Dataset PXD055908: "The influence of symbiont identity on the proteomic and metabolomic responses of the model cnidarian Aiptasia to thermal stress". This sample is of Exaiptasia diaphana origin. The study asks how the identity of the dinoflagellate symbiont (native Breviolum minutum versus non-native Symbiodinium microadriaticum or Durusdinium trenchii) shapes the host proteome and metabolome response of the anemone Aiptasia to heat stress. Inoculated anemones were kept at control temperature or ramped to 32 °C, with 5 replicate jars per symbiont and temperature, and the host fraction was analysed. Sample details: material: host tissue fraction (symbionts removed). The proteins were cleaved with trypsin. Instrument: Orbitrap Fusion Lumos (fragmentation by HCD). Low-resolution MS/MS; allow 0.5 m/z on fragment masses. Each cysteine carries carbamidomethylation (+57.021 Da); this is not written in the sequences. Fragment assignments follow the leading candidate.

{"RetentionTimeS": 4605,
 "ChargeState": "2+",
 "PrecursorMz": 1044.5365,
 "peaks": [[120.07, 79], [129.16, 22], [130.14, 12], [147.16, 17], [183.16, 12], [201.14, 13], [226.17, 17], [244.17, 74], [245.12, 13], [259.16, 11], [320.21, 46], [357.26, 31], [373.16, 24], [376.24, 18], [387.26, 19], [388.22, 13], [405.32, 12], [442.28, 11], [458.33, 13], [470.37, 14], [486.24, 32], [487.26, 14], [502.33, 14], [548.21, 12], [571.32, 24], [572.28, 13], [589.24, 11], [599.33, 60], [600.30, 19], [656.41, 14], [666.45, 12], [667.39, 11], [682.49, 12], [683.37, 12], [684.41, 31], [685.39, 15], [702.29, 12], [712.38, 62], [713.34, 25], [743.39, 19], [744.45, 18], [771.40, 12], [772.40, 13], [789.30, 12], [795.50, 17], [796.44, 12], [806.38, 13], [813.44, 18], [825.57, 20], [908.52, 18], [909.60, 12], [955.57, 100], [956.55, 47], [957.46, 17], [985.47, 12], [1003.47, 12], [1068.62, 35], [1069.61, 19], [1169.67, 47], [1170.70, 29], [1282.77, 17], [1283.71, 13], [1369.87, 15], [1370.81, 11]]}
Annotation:
* 147.16 = y(1) +K
* 244.17 = y(2) +P
* 357.26 = y(3) +L
* 470.37 = y(4) +L
* 743.39 = y(6) +CI
* 955.57 = y(8) +PD
* 1068.62 = y(9) +L
* 1169.67 = y(10) +T
* 1282.77 = y(11) +L
* 1369.87 = y(12) +S
* 320.21 = b(3) +GDF
* 548.21 = b(5) +LD
* 806.38 = b(8) +GNS
* 129.16 = y(1)-H2O
* 226.17 = y(2)-H2O
* 702.29 = b(7)-NH3
* 789.30 = b(8)-NH3
* 1003.47 = b(10)-NH3
* 120.07 = immonium F
* 956.55 = y(8) 13C
* 1069.61 = y(9) 13C
* 1170.70 = y(10) 13C
* 1283.71 = y(11) 13C
* 1370.81 = y(12) 13C
Best match: GDFLDGNSLTLPDCILLPK (99%)
Monoisotopic mass: 2087.0609 Da
From protein: GST C-terminal domain-containing protein (A0A913XD48)
Residues: 142-160
Organism: Exaiptasia diaphana
Observed mass: 2087.058 Da
Order not fixed by the main ion series: G1-F3, L4-D5, G6-N7, P12-D13, C14-I15